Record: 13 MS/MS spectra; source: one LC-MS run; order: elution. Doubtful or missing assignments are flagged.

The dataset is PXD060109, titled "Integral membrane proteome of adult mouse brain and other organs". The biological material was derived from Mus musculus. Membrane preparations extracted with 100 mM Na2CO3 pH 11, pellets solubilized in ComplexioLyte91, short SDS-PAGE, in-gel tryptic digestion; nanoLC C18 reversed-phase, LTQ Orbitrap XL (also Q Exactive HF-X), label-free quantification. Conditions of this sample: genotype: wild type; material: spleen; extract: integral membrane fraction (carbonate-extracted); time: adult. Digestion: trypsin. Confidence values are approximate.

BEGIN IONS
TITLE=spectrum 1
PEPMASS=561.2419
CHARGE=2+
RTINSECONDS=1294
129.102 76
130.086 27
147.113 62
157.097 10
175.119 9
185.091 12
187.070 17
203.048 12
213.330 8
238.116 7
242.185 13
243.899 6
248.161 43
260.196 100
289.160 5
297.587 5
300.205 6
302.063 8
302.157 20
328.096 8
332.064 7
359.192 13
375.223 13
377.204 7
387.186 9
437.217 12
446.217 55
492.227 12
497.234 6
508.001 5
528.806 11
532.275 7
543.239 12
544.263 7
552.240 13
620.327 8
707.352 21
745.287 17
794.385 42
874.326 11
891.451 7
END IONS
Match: C(pyrocam)SPSSKDETK (confidence 0.75)
Fragment ions:
y1-H2O: 129.102
y1: 147.113
y8++: 446.217
y2: 248.161
y7: 794.385
y1-NH3: 130.086
y6: 707.352
y5-NH3++: 302.157
b7: 745.287
prec-H2O++: 552.240
y3-H2O: 359.192
y8-H2O++: 437.217
y4: 492.227
a2: 203.048
internal SP: 185.091
b8: 874.326
internal SP-CO: 157.097
y5: 620.327
b3: 328.096
y8: 891.451
y3: 377.204

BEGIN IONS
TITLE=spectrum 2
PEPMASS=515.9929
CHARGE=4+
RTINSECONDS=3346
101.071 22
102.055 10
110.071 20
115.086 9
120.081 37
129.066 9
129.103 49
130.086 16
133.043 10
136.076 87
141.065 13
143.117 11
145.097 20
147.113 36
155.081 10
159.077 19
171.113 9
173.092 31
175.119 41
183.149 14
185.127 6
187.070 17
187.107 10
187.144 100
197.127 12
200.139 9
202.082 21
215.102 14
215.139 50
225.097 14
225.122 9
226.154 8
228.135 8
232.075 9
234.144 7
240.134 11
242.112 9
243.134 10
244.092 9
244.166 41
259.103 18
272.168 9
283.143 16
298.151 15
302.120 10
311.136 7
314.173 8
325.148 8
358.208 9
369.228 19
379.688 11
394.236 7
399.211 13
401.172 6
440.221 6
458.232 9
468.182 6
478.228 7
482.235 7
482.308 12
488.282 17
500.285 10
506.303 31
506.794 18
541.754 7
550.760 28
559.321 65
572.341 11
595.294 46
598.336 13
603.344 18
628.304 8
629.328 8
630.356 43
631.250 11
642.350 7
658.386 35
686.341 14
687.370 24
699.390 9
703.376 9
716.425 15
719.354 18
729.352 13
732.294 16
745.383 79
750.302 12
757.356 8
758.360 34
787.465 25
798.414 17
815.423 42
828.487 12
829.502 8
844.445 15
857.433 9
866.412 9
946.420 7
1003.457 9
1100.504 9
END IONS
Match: SHSSSYTPLPGSTYPEGRH picked at isotope +1 (confidence 0.90)
Share of listed intensity explained: 19%; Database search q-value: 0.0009
Fragment ions:
Y immonium: 136.076
y5: 595.294
y6: 758.360
y10++: 550.760
H immonium: 110.071
b7-H2O: 732.294
y5++: 298.151
b2: 225.097
b7: 750.302
b6-H2O: 631.250
y6++: 379.688
E immonium: 102.055
y10: 1100.504
y16-NH3++: 866.412
y9: 1003.457
y10-H2O++: 541.754
b5-H2O: 468.182

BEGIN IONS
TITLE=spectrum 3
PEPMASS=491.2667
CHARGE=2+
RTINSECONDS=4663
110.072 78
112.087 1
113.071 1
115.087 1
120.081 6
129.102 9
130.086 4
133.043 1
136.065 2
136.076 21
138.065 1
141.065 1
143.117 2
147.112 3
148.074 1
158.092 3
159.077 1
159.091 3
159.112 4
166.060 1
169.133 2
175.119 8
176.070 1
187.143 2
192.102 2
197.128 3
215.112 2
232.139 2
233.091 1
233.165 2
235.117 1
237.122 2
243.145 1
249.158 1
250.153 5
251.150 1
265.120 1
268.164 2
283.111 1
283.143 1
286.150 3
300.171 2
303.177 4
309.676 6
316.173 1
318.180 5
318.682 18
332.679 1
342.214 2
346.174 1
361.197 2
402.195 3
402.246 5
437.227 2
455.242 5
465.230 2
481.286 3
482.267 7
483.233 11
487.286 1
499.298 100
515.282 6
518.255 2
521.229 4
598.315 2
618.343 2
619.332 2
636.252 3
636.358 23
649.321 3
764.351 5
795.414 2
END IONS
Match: (fo)-FGIHPVAGR (confidence 0.90)
Share of listed intensity explained: 69%; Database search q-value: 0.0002; Protein: NAD(P) transhydrogenase, mitochondrial (Nnt, Q61941); Residues: 960-968
Fragment ions:
y5: 499.298
H immonium: 110.072
y6: 636.358
y6++: 318.682
b4: 483.233
y1: 175.119
F immonium: 120.081
a3: 318.180
y5++: 250.153
a4: 455.242
y4: 402.246
y3: 303.177
y3-NH3: 286.150
internal PV: 197.128
y1-NH3: 158.092
internal PV-CO: 169.133
internal PVA: 268.164
y2: 232.139
y6-NH3: 619.332
y2-NH3: 215.112
b3: 346.174
internal HP: 235.117
R-NH3 immonium: 112.087
internal IH: 251.150
b2: 233.091
b1: 176.070
a1: 148.074

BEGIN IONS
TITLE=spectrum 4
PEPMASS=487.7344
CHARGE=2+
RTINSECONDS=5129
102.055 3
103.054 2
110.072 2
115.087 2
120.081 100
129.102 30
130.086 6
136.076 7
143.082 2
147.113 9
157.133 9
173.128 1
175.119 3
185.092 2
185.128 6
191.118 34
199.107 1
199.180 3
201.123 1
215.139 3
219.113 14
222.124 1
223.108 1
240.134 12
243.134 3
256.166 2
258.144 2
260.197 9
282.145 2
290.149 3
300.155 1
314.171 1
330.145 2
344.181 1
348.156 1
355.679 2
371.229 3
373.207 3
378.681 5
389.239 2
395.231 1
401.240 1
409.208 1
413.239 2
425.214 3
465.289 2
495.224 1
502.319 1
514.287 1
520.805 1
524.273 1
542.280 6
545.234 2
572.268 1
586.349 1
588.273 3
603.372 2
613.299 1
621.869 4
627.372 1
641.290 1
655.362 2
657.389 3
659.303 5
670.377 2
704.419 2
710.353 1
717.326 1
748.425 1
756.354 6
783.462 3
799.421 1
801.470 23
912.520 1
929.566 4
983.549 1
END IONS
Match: AFPSYFS(fo)K (confidence 0.85)
Share of listed intensity explained: 58%; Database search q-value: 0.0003; Protein: Cytochrome b-c1 complex subunit 8 (Uqcrq, Q9CQ69); Residues: 26-33
Fragment ions:
F immonium: 120.081
a2: 191.118
y1-H2O: 129.102
b2: 219.113
y1: 147.113
Y immonium: 136.076
y6: 756.354
y1-NH3: 130.086
y6++: 378.681
y5: 659.303
internal PSY-H2O: 330.145
internal PS: 185.092
y4: 572.268
y5-H2O: 641.290
y3: 409.208
internal PSY: 348.156
internal FPSY: 495.224

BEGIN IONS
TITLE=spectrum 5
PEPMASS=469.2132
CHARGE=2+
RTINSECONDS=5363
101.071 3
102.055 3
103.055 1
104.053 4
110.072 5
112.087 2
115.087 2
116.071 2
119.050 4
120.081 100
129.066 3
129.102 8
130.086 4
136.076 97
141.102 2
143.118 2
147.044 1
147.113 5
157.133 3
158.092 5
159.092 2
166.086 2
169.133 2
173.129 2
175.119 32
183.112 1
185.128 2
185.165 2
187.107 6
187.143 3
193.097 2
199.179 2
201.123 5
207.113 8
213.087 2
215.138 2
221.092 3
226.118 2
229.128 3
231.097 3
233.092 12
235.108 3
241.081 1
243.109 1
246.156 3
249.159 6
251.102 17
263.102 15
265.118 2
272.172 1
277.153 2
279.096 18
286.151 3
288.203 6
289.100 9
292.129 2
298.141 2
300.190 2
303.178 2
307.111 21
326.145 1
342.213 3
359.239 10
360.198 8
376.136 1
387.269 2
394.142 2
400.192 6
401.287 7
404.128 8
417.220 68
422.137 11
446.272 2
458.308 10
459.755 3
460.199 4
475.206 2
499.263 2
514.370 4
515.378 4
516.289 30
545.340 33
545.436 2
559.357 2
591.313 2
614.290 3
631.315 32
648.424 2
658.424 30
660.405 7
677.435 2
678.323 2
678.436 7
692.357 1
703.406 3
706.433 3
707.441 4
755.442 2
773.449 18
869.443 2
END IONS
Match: (fo)-MFDVGGQR (confidence 0.75)
Fragment ions:
F immonium: 120.081
y4: 417.220
y6: 631.315
y1: 175.119
y5: 516.289
b2: 307.111
internal FD: 263.102
b3: 422.137
b2-H2O: 289.100
b3-H2O: 404.128
y3: 360.198
y4-NH3: 400.192
y1-NH3: 158.092
M immonium: 104.053
y2-NH3: 286.151
Q immonium: 101.071
internal FD-CO: 235.108
y6-NH3: 614.290
R-NH3 immonium: 112.087
y5-NH3: 499.263
a3: 394.142
y2: 303.178
internal GGQ: 243.109

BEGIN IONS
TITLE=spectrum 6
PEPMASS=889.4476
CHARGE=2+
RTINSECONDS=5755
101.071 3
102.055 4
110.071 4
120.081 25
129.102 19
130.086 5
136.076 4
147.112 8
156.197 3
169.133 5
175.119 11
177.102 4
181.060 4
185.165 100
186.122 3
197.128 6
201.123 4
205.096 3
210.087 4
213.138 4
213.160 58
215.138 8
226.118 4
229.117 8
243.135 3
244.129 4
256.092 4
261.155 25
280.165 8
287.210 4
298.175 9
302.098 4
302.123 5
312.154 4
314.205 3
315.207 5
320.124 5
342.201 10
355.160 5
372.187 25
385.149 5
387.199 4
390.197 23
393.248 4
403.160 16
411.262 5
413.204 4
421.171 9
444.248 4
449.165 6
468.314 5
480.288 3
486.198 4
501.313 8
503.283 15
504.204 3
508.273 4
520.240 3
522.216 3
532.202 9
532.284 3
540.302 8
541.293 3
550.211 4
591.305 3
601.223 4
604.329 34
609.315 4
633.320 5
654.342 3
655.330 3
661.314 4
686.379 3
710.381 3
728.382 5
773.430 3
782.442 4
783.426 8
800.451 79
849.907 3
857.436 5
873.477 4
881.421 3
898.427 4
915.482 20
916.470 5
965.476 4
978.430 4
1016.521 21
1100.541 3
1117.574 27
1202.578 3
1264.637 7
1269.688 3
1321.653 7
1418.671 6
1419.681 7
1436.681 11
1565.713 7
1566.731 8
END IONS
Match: LVES(fo)GFTTDPVTIENK (confidence 0.90)
Share of listed intensity explained: 76%; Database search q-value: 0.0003; Protein: Immunoglobulin heavy constant mu (Ighm, P01872); Residues: 155-170
Fragment ions:
a2: 185.165
y7: 800.451
b2: 213.160
y5: 604.329
y10: 1117.574
y3-H2O: 372.187
F immonium: 120.081
y2: 261.155
y3: 390.197
y9: 1016.521
y8: 915.482
y1-H2O: 129.102
y4: 503.283
y13: 1436.681
b3: 342.201
internal PVT: 298.175
internal S(fo)GFT: 421.171
internal PVTIE: 540.302
y7-NH3: 783.426
internal VE: 229.117
internal PVT-H2O: 280.165
y1: 147.112
internal TI: 215.138
y14: 1565.713
y11: 1264.637
y12: 1321.653
y13-NH3: 1419.681
y13-H2O: 1418.671
internal PV: 197.128
internal ES(fo)GF: 449.165
internal PV-CO: 169.133
internal S(fo)GF: 320.124
y1-NH3: 130.086
internal PVTI: 411.262
a6: 633.320
internal GF-CO: 177.102
internal VT: 201.123
b9: 978.430
b6: 661.314
internal TDPV: 413.204
y2-NH3: 244.129
y7-H2O: 782.442
E immonium: 102.055
internal DPV: 312.154
internal ES(fo)G: 302.098
internal PVTIEN: 654.342
y10-NH3: 1100.541
internal GF: 205.096
a3: 314.205
internal IE: 243.135
y6-NH3: 686.379

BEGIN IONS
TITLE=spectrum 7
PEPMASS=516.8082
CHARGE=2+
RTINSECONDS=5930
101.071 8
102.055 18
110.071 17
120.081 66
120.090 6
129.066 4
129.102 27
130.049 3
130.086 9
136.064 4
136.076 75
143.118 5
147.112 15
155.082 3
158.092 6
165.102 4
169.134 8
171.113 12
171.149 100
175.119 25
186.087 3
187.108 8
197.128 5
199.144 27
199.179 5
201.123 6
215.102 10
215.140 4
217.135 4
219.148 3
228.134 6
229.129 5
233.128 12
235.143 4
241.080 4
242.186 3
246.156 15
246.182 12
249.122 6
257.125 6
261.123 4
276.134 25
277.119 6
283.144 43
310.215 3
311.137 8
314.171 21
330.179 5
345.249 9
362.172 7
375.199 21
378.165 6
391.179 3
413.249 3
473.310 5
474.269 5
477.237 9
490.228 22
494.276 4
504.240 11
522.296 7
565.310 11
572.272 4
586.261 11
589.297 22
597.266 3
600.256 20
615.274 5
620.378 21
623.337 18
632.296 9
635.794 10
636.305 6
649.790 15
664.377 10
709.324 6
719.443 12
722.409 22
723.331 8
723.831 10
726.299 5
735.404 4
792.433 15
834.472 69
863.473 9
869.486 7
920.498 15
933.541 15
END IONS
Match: VVDVFQVVK (confidence 0.99)
Share of listed intensity explained: 40%; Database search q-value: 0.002
Fragment ions:
a2: 171.149
y7: 834.472
F immonium: 120.081
y1-H2O: 129.102
b2: 199.144
internal DVFQ: 490.228
y5: 620.378
b3: 314.171
y1: 147.112
y8: 933.541
y2: 246.182
y6: 719.443
y1-NH3: 130.086
y3: 345.249
Q immonium: 101.071
internal DVF: 362.172
b8-NH3: 869.486
y4: 473.310
internal VFQV: 474.269

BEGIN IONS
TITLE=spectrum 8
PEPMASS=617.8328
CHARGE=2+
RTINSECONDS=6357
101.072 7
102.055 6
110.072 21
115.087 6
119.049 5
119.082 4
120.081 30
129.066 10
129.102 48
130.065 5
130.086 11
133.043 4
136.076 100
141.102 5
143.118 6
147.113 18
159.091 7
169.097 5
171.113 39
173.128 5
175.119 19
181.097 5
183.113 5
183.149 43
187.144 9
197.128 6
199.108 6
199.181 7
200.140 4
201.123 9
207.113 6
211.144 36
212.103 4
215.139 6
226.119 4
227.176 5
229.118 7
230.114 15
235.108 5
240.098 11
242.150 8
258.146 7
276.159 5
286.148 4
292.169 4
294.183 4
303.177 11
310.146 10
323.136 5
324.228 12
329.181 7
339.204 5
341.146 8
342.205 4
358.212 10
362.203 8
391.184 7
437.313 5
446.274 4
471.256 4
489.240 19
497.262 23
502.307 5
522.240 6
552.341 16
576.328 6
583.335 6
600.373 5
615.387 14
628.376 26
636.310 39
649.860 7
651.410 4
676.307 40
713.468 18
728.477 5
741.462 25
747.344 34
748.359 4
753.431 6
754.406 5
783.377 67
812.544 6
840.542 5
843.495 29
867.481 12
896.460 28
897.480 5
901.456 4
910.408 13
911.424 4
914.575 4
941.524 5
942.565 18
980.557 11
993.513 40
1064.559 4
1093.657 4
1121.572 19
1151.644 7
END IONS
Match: IGAPLFFGEQR (confidence 0.99)
Share of listed intensity explained: 31%; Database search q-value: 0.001; Protein: Integrin alpha-L (Itgal, P24063); Residues: 478-488
Fragment ions:
y6: 783.377
y8: 993.513
b2: 171.113
y5: 636.310
F immonium: 120.081
y7: 896.460
y8++: 497.262
y4: 489.240
y10: 1121.572
y1: 175.119
y2: 303.177
internal PLF: 358.212
y5-NH3++: 310.146
b3: 242.150
Q immonium: 101.072
E immonium: 102.055
a2: 143.118
b4: 339.204
y9: 1064.559
internal GAP: 226.119
y2-NH3: 286.148

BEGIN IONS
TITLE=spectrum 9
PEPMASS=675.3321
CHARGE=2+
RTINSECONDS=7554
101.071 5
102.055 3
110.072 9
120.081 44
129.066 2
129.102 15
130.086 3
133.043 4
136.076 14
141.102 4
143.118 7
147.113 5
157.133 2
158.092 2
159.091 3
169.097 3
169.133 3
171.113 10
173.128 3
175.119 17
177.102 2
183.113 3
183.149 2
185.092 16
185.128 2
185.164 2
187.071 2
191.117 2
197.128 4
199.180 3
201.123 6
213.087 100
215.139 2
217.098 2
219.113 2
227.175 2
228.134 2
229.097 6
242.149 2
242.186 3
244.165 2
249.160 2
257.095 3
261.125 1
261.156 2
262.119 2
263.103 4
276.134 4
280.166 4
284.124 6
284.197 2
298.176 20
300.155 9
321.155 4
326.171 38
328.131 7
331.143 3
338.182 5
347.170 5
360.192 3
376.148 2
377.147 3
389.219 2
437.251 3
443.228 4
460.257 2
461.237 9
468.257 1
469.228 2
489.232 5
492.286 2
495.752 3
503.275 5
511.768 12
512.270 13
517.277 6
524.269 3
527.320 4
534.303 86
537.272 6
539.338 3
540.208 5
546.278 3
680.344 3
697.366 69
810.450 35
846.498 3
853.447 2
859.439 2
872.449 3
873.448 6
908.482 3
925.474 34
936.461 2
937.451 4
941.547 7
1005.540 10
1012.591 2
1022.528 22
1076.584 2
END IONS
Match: C(pyrocam)LAPDIYPVYR (confidence 0.70)
Fragment ions:
y4: 534.303
y5: 697.366
internal PDI: 326.171
y6: 810.450
y7: 925.474
y8: 1022.528
y1: 175.119
Y immonium: 136.076
y8++ isotope: 512.270
y8++: 511.768
b3: 328.131
internal APD: 284.124
y4-NH3: 517.277
a2: 229.097
internal PDIY: 489.232
b5: 540.208
y2: 338.182
y2-NH3: 321.155
internal YPV: 360.192
b2: 257.095
y5-NH3: 680.344
y3: 437.251
y1-NH3: 158.092

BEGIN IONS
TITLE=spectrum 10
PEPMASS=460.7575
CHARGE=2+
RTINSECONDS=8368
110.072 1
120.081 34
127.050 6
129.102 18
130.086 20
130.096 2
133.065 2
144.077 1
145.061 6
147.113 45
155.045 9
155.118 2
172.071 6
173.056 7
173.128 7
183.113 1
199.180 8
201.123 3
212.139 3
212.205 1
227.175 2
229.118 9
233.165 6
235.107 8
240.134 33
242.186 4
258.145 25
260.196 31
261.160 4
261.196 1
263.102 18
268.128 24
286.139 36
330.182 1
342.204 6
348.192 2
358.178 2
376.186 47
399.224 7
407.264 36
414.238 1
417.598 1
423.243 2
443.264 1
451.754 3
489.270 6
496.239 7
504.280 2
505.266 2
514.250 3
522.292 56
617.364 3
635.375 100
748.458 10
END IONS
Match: (fo)-GSLLDFLK (confidence 0.75) or GS(fo)LLDFLK (confidence 0.10)
Fragment ions under the best match:
y5: 635.375
y4: 522.292
internal LDF: 376.186
y1: 147.113
y3: 407.264
b3: 286.139
F immonium: 120.081
y2: 260.196
a3: 258.145
b3-H2O: 268.128
y1-NH3: 130.086
internal DF: 263.102
y1-H2O: 129.102
y6: 748.458
internal LD: 229.118
b2-H2O: 155.045
internal DF-CO: 235.107
internal LL-CO: 199.180
b5-H2O: 496.239
b2: 173.056
b4: 399.224
internal SL-CO: 173.128
a2: 145.061
internal LLDF: 489.270
internal FL-CO: 233.165
internal LLD: 342.204
y2-H2O: 242.186
internal FL: 261.160
y5-H2O: 617.364
b5: 514.250
internal SL: 201.123
prec-H2O++: 451.754
internal LL: 227.175
y4-H2O: 504.280
y4-NH3: 505.266
internal SL-H2O: 183.113

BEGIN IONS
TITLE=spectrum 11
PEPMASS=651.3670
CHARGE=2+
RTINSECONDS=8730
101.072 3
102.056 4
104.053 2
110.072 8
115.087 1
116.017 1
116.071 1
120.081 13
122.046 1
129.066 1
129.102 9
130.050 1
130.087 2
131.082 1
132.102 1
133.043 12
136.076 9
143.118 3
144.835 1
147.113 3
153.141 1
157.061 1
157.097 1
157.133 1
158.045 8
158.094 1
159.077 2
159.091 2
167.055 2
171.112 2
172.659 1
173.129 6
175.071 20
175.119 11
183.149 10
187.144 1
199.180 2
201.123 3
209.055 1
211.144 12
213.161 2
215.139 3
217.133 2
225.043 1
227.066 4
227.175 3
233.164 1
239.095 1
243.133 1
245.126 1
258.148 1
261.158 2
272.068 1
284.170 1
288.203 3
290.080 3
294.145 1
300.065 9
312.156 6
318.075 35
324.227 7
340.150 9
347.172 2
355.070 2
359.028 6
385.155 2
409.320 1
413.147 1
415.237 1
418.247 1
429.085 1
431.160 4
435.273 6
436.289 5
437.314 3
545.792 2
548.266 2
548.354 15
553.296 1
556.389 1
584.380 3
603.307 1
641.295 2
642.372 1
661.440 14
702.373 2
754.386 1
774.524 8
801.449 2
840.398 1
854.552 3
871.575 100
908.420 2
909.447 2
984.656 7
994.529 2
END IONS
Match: (fo)-EC(cam)LPLIIFLR (confidence 0.90)
Share of listed intensity explained: 66%; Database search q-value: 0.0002; Protein: Small ribosomal subunit protein eS4 (Rps4x, P62702); Residues: 40-49
Fragment ions:
y7: 871.575
b2: 318.075
y4: 548.354
y5: 661.440
F immonium: 120.081
C(cam) immonium: 133.043
internal LP: 211.144
y1: 175.119
internal LP-CO: 183.149
b2-H2O: 300.065
b1: 158.045
y6: 774.524
y8: 984.656
internal LPL: 324.227
y3: 435.273
y7++: 436.289
b3: 431.160
E immonium: 102.056
a2: 290.080
internal LPLI: 437.314
internal PLIIF: 584.380
y2: 288.203
y7-NH3: 854.552
internal LI: 227.175
internal IF: 261.158
internal LI-CO: 199.180
b5: 641.295
y3-NH3: 418.247
b3-H2O: 413.147
b6: 754.386
internal IF-CO: 233.164
y1-NH3: 158.094
a1: 130.050

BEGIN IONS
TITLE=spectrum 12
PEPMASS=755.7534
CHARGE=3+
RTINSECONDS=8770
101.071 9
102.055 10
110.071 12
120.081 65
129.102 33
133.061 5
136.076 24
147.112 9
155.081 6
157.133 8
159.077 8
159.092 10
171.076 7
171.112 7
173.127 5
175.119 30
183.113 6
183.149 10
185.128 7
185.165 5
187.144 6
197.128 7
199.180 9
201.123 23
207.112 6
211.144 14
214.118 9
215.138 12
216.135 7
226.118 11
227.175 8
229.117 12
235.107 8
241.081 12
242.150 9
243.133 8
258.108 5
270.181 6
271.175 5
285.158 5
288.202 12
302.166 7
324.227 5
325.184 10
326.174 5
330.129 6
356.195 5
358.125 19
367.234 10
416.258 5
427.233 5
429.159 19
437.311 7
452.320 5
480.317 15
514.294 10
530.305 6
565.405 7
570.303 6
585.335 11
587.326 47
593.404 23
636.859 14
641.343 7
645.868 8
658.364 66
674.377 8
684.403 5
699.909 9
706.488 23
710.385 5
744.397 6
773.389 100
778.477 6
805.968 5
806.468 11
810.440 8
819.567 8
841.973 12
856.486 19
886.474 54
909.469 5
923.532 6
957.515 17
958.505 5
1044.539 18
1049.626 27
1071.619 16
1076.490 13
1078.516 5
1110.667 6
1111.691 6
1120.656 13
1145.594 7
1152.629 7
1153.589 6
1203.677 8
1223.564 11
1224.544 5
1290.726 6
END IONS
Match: (fo)-KPLLLILDDATSALDAGNQLR (confidence 0.25) or K(fo)PLLLILDDATSALDAGNQLR (confidence 0.05)
Fragment ions under the best match:
y7: 773.389
y6: 658.364
y8: 886.474
y5: 587.326
a1: 129.102
y1: 175.119
b9: 1049.626
b6: 706.488
b5: 593.404
internal LD-CO: 201.123
y10: 1044.539
y9: 957.515
b4: 480.317
internal PL: 211.144
b10: 1120.656
y2: 288.202
internal LD: 229.117
internal PL-CO: 183.149
b3: 367.234
internal LL-CO: 199.180
internal QL: 242.150
Q immonium: 101.071
internal LL: 227.175
b12-H2O++: 645.868
internal SA: 159.077
internal AL-CO: 157.133
b7: 819.567
y11: 1145.594
a5: 565.405
y6-NH3: 641.343
internal PLLL: 437.311
internal AL: 185.128
y5-NH3: 570.303
y4: 530.305
b12-H2O: 1290.726
a4: 452.320
internal PLL: 324.227
y3: 416.258
y2-NH3: 271.175
internal NQL: 356.195

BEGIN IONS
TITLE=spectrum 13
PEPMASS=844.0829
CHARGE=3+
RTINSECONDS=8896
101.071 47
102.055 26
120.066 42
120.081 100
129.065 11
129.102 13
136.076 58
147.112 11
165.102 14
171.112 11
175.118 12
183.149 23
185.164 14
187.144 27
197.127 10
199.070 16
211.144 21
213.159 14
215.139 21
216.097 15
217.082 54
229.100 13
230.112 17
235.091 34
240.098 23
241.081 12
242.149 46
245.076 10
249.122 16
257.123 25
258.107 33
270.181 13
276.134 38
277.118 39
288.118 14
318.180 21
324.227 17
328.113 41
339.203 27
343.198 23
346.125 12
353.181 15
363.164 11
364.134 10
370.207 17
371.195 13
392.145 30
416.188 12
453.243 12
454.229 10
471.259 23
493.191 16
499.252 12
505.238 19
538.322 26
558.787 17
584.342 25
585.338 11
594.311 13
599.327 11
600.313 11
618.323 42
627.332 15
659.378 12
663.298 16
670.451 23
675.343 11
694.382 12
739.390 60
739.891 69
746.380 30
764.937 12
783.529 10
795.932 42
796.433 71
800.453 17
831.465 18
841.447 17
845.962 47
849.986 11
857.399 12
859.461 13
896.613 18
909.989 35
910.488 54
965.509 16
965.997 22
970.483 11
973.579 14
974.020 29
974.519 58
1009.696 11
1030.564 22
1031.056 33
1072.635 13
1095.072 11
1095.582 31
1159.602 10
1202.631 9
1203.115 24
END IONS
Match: FQSAAIGALQEASEAYLVGLFEDT (confidence 0.90)
Share of listed intensity explained: 35%; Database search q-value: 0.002
Fragment ions:
F immonium: 120.081
Y immonium: 136.076
y2-H2O: 217.082
Q immonium: 101.071
internal AIG: 242.149
b6: 618.323
y1: 120.066
b2: 276.134
y2: 235.091
internal FED: 392.145
b8: 746.380
y1-H2O: 102.055
internal SAAI: 343.198
internal GLF: 318.180
b5: 505.238
a9: 831.465
b9-H2O: 841.447
internal GALQ: 370.207
internal SAA: 230.112
y6-H2O: 663.298
y4-H2O: 493.191
internal EAS: 288.118
internal LVG: 270.181
b9: 859.461
b4-H2O: 416.188
y3-H2O: 346.125
b6-H2O: 600.313
b3: 363.164
b7: 675.343
y3: 364.134